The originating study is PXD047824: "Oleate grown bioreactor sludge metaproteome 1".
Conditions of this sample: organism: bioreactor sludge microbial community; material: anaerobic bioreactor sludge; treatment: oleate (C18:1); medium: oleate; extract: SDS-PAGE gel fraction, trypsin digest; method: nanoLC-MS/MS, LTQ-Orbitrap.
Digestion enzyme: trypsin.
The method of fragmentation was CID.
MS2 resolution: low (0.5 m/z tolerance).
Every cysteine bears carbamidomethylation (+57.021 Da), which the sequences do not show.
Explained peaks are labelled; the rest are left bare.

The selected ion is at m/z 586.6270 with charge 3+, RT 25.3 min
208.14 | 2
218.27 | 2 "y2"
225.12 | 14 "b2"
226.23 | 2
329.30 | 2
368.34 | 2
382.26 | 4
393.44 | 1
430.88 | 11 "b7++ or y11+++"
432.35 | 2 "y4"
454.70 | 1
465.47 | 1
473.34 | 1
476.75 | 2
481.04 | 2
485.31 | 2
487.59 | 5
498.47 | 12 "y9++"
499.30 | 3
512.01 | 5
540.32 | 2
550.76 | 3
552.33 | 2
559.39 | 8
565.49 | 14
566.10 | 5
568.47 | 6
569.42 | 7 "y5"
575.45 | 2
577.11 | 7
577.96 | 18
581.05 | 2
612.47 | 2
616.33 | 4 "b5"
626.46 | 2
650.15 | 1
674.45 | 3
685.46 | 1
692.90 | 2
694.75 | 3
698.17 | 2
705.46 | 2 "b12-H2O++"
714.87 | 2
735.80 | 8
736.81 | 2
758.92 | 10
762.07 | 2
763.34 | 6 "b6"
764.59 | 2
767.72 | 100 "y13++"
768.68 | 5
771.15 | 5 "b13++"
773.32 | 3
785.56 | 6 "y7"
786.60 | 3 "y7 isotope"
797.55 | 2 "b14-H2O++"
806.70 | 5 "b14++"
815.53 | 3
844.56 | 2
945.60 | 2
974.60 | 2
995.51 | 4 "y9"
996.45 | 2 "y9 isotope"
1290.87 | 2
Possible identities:
- SHPM[Oxidation]FFPLSEHTIAK (confidence 98%)
Mods: oxidation on M4 | Calculated mass: 1756.8607 Da | Matched intensity: 54% | Bond coverage: 8 of 14 | Observed mass: 1756.859 Da | Termini: one end was not made by the enzyme | Residues whose order the peaks leave open: S1-H2, P3-F5, P7-L8, S9-E10, T12-I13